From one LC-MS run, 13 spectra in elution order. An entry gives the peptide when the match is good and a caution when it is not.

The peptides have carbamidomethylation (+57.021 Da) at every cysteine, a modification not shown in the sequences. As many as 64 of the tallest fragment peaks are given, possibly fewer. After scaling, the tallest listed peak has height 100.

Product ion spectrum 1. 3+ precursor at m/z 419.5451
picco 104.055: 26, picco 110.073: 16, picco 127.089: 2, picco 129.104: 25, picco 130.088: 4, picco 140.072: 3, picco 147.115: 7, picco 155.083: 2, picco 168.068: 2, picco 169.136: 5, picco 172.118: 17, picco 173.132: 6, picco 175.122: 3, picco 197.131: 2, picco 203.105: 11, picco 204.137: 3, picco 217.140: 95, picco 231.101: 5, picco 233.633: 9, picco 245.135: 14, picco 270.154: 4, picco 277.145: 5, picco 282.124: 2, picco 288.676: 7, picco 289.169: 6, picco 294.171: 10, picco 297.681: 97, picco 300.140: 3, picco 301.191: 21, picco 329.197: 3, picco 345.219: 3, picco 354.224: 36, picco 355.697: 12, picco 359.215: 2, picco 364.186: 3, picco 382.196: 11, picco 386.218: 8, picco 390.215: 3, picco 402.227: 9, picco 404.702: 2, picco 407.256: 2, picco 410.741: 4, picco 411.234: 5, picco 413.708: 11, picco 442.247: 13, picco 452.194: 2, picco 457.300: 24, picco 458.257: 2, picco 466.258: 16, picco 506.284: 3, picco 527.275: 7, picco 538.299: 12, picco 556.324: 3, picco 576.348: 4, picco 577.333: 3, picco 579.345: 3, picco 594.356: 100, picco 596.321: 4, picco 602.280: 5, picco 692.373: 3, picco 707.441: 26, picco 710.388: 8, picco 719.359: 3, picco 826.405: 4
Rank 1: TESLPW[+15.9949]HSAGR, probability 0.35; or something unlisted, probability 0.65
Observed mass: 1255.613 Da
Peak labels: y1 175.122, y4 390.215, y5 527.275, y7 826.405, y7++ 413.708, b2 231.101, y7-H2O++ 404.702, a2 203.105, immonium H 110.073

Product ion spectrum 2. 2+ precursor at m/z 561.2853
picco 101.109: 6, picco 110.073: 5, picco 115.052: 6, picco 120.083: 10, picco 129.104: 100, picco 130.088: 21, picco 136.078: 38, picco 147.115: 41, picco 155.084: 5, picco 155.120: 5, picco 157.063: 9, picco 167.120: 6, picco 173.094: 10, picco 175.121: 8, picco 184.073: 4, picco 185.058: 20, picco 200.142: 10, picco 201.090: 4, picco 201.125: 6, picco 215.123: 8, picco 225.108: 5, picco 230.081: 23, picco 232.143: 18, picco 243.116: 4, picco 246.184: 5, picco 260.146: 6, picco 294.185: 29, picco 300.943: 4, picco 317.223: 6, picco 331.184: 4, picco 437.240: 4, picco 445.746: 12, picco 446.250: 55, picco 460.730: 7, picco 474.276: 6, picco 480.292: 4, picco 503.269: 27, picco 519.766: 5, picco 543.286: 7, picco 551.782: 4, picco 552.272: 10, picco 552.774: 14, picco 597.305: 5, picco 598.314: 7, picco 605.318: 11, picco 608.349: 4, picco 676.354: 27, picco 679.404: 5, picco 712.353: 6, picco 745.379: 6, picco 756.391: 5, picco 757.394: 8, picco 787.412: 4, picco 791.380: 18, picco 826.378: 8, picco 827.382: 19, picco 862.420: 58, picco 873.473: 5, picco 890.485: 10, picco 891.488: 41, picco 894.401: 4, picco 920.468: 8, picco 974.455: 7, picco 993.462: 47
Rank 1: KMADAMIEGR, probability 0.99
Modified residues: none | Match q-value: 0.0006 | Observed mass: 1120.556 Da
Peak labels: y1 175.121, y2 232.143, y4 474.276, y5 605.318, y6 676.354, y7 791.380, y8 862.420, y9 993.462, b2 260.146, b3 331.184, b2-NH3 243.116, a1 101.109, precursor-H2O++ 552.272, precursor-NH3++ 552.774

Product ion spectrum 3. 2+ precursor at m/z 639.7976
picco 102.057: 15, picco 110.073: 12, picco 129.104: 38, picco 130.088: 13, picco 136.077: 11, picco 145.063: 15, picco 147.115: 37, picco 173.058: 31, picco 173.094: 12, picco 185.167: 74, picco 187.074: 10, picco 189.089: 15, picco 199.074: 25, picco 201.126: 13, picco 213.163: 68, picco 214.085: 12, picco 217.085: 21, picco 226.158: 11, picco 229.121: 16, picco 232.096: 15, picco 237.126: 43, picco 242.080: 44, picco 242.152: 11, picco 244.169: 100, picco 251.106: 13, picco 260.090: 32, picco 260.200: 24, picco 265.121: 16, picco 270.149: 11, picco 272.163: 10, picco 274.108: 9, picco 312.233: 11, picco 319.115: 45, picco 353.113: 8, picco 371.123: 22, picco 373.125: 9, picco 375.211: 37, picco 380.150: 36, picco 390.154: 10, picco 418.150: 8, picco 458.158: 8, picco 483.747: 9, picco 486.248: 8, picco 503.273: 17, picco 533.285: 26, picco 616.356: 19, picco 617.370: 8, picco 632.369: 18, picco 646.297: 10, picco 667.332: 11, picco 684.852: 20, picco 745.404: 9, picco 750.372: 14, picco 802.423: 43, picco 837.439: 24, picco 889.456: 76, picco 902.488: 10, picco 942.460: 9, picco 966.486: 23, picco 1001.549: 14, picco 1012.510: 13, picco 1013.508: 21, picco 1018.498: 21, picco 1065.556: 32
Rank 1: DGSESGEIQMPK with an M+1 precursor, probability 0.99
Modified residues: none | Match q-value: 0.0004 | Observed mass: 1277.581 Da (M+1 peak)
Peak labels: y1 147.115, y2 244.169, y3 375.211, y4 503.273, y5 616.356, y6 745.404, y7 802.423, y8 889.456, y9 1018.498, b2 173.058, b3 260.090, y1-H2O 129.104, y1-NH3 130.088, y2-H2O 226.158, y4-NH3 486.248, b3-H2O 242.080, b4-H2O 371.123, b5-H2O 458.158, a2 145.063, a3 232.096, int GSE 274.108, immonium E 102.057

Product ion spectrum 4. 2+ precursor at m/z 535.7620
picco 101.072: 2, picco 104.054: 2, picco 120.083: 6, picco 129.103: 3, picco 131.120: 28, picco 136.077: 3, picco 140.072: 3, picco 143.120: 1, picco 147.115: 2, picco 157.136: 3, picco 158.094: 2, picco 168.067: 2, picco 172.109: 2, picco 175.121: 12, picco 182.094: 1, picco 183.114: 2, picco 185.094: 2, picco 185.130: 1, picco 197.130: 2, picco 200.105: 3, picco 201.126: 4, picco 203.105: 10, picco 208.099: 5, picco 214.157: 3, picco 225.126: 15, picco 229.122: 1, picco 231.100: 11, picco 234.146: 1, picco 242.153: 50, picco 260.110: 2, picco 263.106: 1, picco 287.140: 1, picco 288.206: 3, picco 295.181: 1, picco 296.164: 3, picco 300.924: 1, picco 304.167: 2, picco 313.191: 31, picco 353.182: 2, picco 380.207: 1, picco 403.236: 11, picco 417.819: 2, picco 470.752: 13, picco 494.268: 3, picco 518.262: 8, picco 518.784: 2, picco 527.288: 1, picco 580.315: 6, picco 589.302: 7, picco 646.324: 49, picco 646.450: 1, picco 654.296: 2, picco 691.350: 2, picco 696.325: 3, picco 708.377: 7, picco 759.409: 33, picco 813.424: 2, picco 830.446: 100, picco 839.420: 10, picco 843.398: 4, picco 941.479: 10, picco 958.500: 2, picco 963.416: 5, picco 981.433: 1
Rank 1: TEMQYELR with an M+1 precursor, probability 0.80; or something unlisted, probability 0.20
Observed mass: 1069.509 Da (M+1 peak)
Peak labels: y1 175.121, y2 288.206, y4 580.315, y5 708.377, y6 839.420, b2 231.100, y1-NH3 158.094, y5-NH3 691.350, a2 203.105, immonium Q 101.072, immonium M 104.054, immonium Y 136.077

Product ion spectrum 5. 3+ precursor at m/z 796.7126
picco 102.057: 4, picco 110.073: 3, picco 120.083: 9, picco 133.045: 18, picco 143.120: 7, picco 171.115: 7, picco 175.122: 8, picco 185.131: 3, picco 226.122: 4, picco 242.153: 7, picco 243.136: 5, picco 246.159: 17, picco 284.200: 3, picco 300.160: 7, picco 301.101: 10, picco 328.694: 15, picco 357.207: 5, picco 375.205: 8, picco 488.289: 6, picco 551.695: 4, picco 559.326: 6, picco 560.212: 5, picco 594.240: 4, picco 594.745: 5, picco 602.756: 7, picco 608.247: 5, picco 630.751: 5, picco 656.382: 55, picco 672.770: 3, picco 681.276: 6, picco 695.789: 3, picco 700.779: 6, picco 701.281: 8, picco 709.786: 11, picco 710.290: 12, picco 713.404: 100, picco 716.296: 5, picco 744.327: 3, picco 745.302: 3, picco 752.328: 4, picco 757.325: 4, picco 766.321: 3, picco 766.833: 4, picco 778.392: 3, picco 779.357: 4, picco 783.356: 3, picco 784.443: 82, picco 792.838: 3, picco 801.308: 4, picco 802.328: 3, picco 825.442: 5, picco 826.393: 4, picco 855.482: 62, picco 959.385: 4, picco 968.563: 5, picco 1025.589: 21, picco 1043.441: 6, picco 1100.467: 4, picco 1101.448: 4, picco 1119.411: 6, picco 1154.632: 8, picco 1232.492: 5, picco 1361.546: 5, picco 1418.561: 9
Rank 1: GTCPYHENCLEGLAAGPAIEAR with an M+2 precursor, probability 0.99
Modified residues: only the fixed ones | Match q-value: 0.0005 | Observed mass: 2387.116 Da (M+2 peak)
Peak labels: y1 175.122, y2 246.159, y3 375.205, y4 488.289, y5 559.326, y6 656.382, y6++ 328.694, y7 713.404, y7++ 357.207, y8 784.443, y9 855.482, y10 968.563, y11 1025.589, y12 1154.632, b6 716.296, b8 959.385, b9 1119.411, b9++ 560.212, b10 1232.492, b11 1361.546, b11++ 681.276, b12 1418.561, b12++ 709.786, b13++ 766.321, b3-H2O 301.101, b9-NH3++ 551.695, b10-NH3++ 608.247, b11-NH3++ 672.770, b12-H2O++ 700.779, b12-NH3++ 701.281, b13-H2O++ 757.325, b14-H2O++ 792.838, int GL-CO 143.120, int GL 171.115, int LA 185.131, int AGP 226.122, int GLA 242.153, int LE 243.136, int LEG 300.160, int PYHENC 801.308, immonium E 102.057, immonium H 110.073, immonium C(cam) 133.045, b12++ isotope 710.290

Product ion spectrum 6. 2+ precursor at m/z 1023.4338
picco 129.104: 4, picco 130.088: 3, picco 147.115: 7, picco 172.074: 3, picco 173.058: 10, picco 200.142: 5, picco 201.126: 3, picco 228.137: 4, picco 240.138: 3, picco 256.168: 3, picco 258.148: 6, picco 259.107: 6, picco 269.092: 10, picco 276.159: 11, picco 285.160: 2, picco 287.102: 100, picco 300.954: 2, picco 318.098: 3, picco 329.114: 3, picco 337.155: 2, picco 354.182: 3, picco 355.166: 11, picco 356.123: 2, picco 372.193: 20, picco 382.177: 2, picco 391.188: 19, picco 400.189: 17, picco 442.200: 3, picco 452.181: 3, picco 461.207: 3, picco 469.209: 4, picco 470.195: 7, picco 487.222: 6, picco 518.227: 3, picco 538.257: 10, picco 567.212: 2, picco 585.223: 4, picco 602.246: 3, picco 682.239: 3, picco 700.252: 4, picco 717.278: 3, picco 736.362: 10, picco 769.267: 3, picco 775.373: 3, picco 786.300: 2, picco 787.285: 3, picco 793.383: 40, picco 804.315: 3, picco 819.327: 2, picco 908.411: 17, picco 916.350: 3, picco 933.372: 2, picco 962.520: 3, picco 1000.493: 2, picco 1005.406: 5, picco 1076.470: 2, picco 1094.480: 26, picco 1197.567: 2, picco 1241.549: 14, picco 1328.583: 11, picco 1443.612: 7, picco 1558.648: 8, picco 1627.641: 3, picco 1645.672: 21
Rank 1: DGNISDDSFADDGPTFDEK with an M+1 precursor, probability 0.99
Modified residues: none | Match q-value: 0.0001 | Observed mass: 2044.853 Da (M+1 peak)
Peak labels: y1 147.115, y2 276.159, y3 391.188, y4 538.257, y6 736.362, y7 793.383, y8 908.411, y10 1094.480, y11 1241.549, y12 1328.583, y13 1443.612, y14 1558.648, y15 1645.672, b2 173.058, b3 287.102, b4 400.189, b5 487.222, b6 602.246, b7 717.278, b8 804.315, y1-H2O 129.104, y1-NH3 130.088, y2-H2O 258.148, y7-H2O 775.373, y10-H2O 1076.470, b3-H2O 269.092, b4-H2O 382.177, b5-H2O 469.209, b5-NH3 470.195, b6-NH3 585.223, b7-NH3 700.252, b8-H2O 786.300, b8-NH3 787.285, b9-H2O 933.372, a3 259.107, a4 372.193, int GN 172.074, int NI-CO 200.142, int IS 201.126, int NI 228.137, int GNI 285.160, int SDD 318.098, int PTFD 461.207

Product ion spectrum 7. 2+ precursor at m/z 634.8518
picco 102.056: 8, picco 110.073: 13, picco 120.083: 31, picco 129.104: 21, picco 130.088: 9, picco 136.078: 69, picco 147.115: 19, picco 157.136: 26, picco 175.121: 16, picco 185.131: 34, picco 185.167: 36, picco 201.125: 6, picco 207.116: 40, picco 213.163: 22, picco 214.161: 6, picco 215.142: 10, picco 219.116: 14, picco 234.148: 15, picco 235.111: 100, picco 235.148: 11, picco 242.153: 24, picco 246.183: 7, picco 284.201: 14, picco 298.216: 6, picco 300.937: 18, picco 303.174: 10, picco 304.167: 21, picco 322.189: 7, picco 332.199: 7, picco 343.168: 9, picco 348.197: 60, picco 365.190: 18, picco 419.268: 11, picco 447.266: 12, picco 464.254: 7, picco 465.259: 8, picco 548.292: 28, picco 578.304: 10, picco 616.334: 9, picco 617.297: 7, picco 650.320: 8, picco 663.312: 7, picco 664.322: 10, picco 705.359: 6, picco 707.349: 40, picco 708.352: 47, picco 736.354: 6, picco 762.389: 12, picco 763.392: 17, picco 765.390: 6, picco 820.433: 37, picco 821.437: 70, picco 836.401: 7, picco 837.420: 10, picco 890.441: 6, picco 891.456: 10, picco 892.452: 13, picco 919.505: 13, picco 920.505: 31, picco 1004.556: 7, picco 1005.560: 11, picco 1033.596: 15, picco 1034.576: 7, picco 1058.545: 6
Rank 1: YALVLGGEVMSK with an M+2 precursor, probability 0.98
Modified residues: none | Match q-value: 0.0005 | Observed mass: 1267.689 Da (M+2 peak)
Peak labels: y1 147.115, y2 234.148, y3 365.190, y6 650.320, y7 707.349, y8 820.433, y9 919.505, b2 235.111, b3 348.197, b4 447.266, y1-H2O 129.104, y1-NH3 130.088, a2 207.116, a4 419.268, int ALV 284.201, int GGEV 343.168, immonium E 102.056, immonium Y 136.078, y7 isotope 708.352, y8 isotope 821.437, y9 isotope 920.505

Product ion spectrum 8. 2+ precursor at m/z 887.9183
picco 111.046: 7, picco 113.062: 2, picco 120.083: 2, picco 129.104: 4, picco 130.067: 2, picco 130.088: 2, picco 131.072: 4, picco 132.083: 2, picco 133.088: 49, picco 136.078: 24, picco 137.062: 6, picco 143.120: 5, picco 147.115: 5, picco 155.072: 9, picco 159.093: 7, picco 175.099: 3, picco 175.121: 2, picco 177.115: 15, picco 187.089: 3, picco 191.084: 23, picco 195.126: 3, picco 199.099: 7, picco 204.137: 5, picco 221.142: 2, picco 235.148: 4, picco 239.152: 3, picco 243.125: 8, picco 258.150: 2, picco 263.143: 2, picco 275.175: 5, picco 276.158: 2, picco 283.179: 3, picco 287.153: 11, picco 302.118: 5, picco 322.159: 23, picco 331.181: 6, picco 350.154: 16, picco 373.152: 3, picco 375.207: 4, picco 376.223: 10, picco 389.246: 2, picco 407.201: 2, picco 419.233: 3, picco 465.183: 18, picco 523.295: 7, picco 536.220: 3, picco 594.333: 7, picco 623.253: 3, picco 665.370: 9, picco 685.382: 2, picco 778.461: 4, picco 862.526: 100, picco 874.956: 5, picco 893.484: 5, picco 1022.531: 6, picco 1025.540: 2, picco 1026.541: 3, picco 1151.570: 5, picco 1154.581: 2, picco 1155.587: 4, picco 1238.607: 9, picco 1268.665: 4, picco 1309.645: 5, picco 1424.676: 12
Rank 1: YWDASEEDIAAFTAGK with an M+1 precursor, probability 0.99
Modified residues: none | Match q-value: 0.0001 | Observed mass: 1773.822 Da (M+1 peak)
Peak labels: y1 147.115, y2 204.137, y3 275.175, y4 376.223, y5 523.295, y6 594.333, y7 665.370, y8 778.461, y9 893.484, y10 1022.531, y11 1151.570, y12 1238.607, y13 1309.645, y14 1424.676, b2 350.154, b3 465.183, b4 536.220, b5 623.253, y1-H2O 129.104, y1-NH3 130.088, y3-NH3 258.150, a2 322.159, immonium F 120.083, immonium Y 136.078, immonium W 159.093

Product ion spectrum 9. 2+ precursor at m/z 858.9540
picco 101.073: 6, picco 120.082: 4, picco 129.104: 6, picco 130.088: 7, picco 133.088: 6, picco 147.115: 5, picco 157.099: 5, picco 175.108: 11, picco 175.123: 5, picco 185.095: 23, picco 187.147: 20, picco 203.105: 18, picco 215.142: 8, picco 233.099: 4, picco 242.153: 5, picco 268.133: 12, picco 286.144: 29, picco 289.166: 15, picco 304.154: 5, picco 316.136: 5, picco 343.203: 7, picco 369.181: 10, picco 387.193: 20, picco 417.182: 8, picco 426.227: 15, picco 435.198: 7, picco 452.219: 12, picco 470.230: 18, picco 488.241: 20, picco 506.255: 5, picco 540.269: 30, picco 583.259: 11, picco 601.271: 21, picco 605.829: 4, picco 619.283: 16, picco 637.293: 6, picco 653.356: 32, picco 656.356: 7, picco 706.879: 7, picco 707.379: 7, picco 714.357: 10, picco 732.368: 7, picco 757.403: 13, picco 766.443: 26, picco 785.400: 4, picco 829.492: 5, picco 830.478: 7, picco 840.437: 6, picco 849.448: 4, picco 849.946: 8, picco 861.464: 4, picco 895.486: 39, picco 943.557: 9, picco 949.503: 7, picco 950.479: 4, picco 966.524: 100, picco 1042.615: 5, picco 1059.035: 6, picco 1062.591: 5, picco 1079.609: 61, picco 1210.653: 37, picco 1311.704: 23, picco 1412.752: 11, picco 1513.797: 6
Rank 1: TTTTTMIAEILNHNR with an M+1 precursor, probability 0.99
Modified residues: none | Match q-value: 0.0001 | Observed mass: 1715.893 Da (M+1 peak)
Peak labels: y1 175.123, y2 289.166, y3 426.227, y4 540.269, y5 653.356, y6 766.443, y7 895.486, y8 966.524, y9 1079.609, y10 1210.653, y10++ 605.829, y11 1311.704, y11++ 656.356, y12 1412.752, y12++ 706.879, y13 1513.797, y13++ 757.403, b2 203.105, b3 304.154, b5 506.255, b6 637.293, y8-NH3 949.503, y9-NH3 1062.591, b2-H2O 185.095, b3-H2O 286.144, b4-H2O 387.193, b5-H2O 488.241, b6-H2O 619.283, b7-H2O 732.368, a2 175.108, precursor-H2O++ 849.448, precursor-NH3++ 849.946, int TM 233.099, int TTTM 435.198, y12++ isotope 707.379

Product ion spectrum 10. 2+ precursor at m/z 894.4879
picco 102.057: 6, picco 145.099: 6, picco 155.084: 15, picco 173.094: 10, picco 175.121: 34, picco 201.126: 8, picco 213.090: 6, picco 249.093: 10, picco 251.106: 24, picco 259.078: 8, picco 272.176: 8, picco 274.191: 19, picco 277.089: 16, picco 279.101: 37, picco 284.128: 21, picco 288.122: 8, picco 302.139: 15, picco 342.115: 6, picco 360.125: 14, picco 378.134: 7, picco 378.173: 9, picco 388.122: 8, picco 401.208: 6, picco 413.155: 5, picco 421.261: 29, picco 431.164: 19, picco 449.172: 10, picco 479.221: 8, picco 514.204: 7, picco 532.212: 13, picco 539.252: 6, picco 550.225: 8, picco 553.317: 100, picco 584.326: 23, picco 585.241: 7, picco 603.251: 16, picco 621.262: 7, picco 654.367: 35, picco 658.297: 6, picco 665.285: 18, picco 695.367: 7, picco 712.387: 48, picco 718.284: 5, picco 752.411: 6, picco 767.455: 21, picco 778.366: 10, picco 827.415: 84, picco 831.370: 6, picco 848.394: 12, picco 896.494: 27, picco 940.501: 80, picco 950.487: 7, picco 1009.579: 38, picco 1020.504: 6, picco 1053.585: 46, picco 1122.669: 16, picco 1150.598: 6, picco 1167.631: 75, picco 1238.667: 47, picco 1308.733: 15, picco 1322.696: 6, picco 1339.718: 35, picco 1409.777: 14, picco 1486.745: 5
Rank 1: DYVTGEILEITPPSPR with an M+1 precursor, probability 0.90
Modified residues: none | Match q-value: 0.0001 | Observed mass: 1786.961 Da (M+1 peak)
Peak labels: y1 175.121, y2 272.176, y5 553.317, y6 654.367, y7 767.455, y8 896.494, y9 1009.579, y10 1122.669, y12 1308.733, y13 1409.777, b2 279.101, b3 378.173, b4 479.221, b6 665.285, b7 778.366, b9 1020.504, a2 251.106, int TGE 288.122, int TGEI 401.208, immonium E 102.057

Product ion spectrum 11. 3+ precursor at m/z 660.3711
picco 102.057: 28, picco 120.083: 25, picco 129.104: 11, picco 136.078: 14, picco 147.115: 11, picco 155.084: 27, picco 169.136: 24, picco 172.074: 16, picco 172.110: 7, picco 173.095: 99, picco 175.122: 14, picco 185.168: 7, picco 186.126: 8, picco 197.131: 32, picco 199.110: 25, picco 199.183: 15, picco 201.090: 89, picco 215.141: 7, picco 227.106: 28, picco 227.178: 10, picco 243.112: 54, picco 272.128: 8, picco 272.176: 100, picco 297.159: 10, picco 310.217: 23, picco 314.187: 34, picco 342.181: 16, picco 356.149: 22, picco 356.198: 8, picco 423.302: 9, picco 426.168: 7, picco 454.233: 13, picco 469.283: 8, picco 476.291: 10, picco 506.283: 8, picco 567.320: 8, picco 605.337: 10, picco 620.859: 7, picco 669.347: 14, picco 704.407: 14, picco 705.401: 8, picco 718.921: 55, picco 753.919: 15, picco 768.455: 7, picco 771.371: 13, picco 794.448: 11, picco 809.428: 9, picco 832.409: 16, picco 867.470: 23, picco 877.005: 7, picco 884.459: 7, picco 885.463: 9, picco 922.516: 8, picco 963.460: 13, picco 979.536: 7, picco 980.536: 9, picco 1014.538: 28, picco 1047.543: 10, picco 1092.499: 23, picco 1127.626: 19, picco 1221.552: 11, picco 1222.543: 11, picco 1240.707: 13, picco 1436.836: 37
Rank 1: AEAGNVPVILFYVESNKK with an M+1 precursor, probability 0.98
Modified residues: none | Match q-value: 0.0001 | Observed mass: 1978.091 Da (M+1 peak)
Peak labels: y1 147.115, y4 476.291, y5 605.337, y6 704.407, y7 867.470, y8 1014.538, y9 1127.626, y10 1240.707, y10++ 620.859, y12 1436.836, y12++ 718.921, y13++ 768.455, b2 201.090, b3 272.128, y1-H2O 129.104, b5-NH3 426.168, a2 173.095, int AGN 243.112, int PVI 310.217, int AGNV 342.181, int PVIL 423.302, immonium E 102.057, immonium F 120.083, immonium Y 136.078

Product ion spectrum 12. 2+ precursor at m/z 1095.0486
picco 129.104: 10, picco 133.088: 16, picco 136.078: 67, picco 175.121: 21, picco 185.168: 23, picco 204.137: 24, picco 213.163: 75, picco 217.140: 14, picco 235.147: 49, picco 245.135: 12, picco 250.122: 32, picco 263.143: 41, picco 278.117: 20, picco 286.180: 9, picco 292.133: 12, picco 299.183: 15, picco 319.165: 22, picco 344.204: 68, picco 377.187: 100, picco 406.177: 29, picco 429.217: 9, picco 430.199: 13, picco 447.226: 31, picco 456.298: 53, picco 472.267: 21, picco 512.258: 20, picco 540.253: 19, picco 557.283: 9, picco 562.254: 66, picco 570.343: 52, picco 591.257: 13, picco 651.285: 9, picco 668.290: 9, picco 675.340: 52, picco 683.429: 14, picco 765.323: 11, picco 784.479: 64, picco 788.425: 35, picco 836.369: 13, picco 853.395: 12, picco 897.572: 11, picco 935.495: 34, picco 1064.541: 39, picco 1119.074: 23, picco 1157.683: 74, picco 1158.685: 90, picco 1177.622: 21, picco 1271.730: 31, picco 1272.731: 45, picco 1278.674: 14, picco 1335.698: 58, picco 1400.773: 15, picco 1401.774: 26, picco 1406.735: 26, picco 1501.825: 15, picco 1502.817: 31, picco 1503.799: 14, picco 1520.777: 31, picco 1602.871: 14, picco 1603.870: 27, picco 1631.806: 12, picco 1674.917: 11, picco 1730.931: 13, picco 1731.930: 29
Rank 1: YVNYQNAGTIEFLLDQDGK with an M+1 precursor, probability 0.99
Modified residues: none | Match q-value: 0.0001 | Observed mass: 2188.083 Da (M+1 peak)
Peak labels: y2 204.137, y3 319.165, y4 447.226, y5 562.254, y6 675.340, y7 788.425, y8 935.495, y9 1064.541, y10 1177.622, y11 1278.674, y12 1335.698, y13 1406.735, y14 1520.777, b2 263.143, b3 377.187, b4 540.253, b7 853.395, y1-H2O 129.104, y4-H2O 429.217, y4-NH3 430.199, y15-NH3 1631.806, b2-H2O 245.135, b5-NH3 651.285, b6-NH3 765.323, b7-NH3 836.369, a2 235.147, a4 512.258, int NY-CO 250.122, int NY 278.117, int YQ 292.133, int NYQ 406.177, immonium Y 136.078

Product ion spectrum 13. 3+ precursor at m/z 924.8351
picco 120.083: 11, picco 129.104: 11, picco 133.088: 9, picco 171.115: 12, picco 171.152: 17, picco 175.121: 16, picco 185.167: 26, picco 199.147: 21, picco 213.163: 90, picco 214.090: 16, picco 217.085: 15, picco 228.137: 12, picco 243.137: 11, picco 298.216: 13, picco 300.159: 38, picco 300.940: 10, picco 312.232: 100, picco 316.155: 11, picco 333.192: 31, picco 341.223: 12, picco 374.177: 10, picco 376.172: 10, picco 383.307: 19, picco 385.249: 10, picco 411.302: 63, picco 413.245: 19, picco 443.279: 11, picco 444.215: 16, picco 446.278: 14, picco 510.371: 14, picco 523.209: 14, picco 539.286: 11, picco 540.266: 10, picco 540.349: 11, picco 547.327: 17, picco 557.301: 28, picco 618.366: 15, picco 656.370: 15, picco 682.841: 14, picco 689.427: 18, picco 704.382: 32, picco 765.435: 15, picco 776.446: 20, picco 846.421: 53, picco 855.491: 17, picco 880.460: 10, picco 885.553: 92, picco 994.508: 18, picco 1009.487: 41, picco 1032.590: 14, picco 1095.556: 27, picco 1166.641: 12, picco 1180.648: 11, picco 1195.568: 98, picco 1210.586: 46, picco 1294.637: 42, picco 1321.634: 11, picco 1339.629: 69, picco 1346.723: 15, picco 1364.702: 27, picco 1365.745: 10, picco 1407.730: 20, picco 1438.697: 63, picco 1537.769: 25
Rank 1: LGEIITPHGTFPTPMFM[+15.9949]PVGTLATVK with an M+1 precursor, probability 0.85; or something unlisted, probability 0.15
Modified residues: oxidation on M17 | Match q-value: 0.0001 | Observed mass: 2771.483 Da (M+1 peak)
Peak labels: y7 689.427, y9 885.553, y9++ 443.279, y10 1032.590, y13++ 704.382, b2 171.115, b3 300.159, b4 413.245, b11 1166.641, y1-H2O 129.104, b13-H2O 1346.723, a4 385.249, immonium F 120.083

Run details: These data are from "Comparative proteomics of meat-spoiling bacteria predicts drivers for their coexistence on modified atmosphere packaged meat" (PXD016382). Sample conditions: material: bacterial cells; medium: meat simulation medium; time: exponential growth phase. Enzymatic digestion was performed using trypsin. Run on Q Exactive HF-X, fragmented with HCD.